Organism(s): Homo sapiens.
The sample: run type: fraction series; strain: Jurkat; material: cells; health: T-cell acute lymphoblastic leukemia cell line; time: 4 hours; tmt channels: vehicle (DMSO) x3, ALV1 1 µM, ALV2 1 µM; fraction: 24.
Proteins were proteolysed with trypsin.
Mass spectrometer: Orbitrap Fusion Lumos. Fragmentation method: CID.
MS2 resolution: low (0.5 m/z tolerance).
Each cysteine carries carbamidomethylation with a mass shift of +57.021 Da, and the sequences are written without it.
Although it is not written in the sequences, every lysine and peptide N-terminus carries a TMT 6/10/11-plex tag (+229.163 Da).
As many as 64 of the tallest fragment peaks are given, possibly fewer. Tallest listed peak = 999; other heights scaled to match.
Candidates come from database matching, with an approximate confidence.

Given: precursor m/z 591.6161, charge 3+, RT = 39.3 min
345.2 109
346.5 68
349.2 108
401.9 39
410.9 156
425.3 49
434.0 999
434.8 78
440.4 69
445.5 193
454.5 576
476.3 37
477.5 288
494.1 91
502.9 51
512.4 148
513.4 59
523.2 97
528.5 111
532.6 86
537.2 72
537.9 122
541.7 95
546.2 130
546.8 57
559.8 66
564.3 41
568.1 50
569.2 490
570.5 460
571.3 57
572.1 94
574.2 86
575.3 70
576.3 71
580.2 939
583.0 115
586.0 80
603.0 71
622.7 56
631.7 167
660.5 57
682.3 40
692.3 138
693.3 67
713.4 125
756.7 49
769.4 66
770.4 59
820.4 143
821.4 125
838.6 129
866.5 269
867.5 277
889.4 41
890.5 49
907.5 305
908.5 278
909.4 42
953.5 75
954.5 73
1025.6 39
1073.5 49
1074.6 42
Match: MDSEQSPSIGYSSR
Confidence: 99%
Also possible: none
Modifications: only the fixed ones | Elemental formula: C70[13C]4H118N19[15N]O28S | Backbone bonds with an ion: 9 of 13 | Source protein: Endoribonuclease Dicer (DICER1, Q9UPY3) | Organism: Homo sapiens | Measured neutral mass: 1771.826 Da
Peaks accounted for: {"349.2": "y3+", "410.9": "b5++", "434.0": "y8++", "454.5": "b6++", "476.3": "b2+", "477.5": "y9++", "502.9": "b7++", "512.4": "y4+", "513.4": "y4+ 13C", "537.2": "b8-H2O++", "541.7": "y10++", "546.2": "b8++", "569.2": "y5+", "586.0": "precursor-H2O+++", "631.7": "b10++", "682.3": "y6+", "692.3": "b4+", "693.3": "b4+ 13C", "769.4": "y7+", "820.4": "b5+", "866.5": "y8+", "889.4": "b6-H2O+", "890.5": "b6-NH3+", "907.5": "b6+", "953.5": "y9+", "1073.5": "b8-H2O+", "1074.6": "b8-H2O+ 13C"}